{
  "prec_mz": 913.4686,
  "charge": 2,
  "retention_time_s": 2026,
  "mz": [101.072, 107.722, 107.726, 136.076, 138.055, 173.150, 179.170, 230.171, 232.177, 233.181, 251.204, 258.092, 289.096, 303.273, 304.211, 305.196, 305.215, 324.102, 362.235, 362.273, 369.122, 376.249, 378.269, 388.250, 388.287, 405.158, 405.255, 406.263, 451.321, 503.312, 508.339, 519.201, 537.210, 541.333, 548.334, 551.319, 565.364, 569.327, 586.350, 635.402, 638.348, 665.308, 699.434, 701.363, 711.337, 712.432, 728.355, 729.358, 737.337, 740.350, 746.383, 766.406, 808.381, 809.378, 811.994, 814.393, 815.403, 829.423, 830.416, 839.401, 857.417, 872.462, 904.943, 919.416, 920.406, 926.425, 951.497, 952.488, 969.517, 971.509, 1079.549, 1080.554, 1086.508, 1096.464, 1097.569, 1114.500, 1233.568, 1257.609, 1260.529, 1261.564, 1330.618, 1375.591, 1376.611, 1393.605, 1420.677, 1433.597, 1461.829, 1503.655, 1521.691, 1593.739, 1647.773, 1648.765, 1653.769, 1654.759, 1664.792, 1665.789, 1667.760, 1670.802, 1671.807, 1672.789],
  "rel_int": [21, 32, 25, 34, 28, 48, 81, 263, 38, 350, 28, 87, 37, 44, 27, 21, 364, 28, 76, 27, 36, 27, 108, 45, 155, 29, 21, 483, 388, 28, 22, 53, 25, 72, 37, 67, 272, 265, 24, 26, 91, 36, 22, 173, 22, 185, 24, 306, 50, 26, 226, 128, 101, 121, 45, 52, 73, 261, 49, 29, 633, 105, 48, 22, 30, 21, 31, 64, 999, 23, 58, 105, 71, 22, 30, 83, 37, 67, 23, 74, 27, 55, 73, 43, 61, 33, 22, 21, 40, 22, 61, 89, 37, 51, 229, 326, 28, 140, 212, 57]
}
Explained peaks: 451.321 -> y_1 | 565.364 -> y_2 | 712.432 -> y_3 | 872.462 -> y_4 | 969.517 -> y_5 | 1097.569 -> y_6 | 1257.609 -> y_7 | 1420.677 -> y_8 | 406.263 -> b_1 | 569.327 -> b_2 | 729.358 -> b_3 | 857.417 -> b_4 | 1114.500 -> b_6 | 1261.564 -> b_7 | 548.334 -> y_2-NH3 | 952.488 -> y_5-NH3 | 1080.554 -> y_6-NH3 | 551.319 -> b_2-H2O | 839.401 -> b_4-H2O | 378.269 -> a_1 | 541.333 -> a_2 | 701.363 -> a_3 | 829.423 -> a_4 | 1086.508 -> a_6 | 1233.568 -> a_7 | 258.092 -> int(PC(+57.02)) | 289.096 -> int(C(+57.02)Q) | 324.102 -> int(YC(+57.02)) | 405.158 -> int(PC(+57.02)F) | 519.201 -> int(PC(+57.02)FN) | 101.072 -> Imm-Q | 136.076 -> Imm-Y | 305.215 -> whole tag
Possible sequences: {"(+304.21)-TYC(+57.02)QPC(+57.02)FNK(+304.21)": "near certain, 99%"}
PTMs: a TMTpro tag on the N-terminus, carbamidomethylation on C3, carbamidomethylation on C6 and a TMTpro tag on K9
Precursor mass error: +4.3 ppm
Share of listed intensity explained: 56%
Bonds covered: 8 of 8
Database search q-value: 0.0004
Source protein: Leupaxin (LPXN, O60711)
Position in protein: 374-382
Precursor neutral mass: 1824.923 Da
Order not fixed by the main ion series: none

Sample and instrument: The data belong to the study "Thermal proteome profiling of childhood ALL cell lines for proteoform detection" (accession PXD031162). The specimen is from Homo sapiens. The sample: material: cells; health: childhood B cell precursor acute lymphoblastic leukemia; extract: soluble protein after heat treatment; fraction: 56. Protease: trypsin. MS/MS on Q Exactive HF, fragmentation by HCD.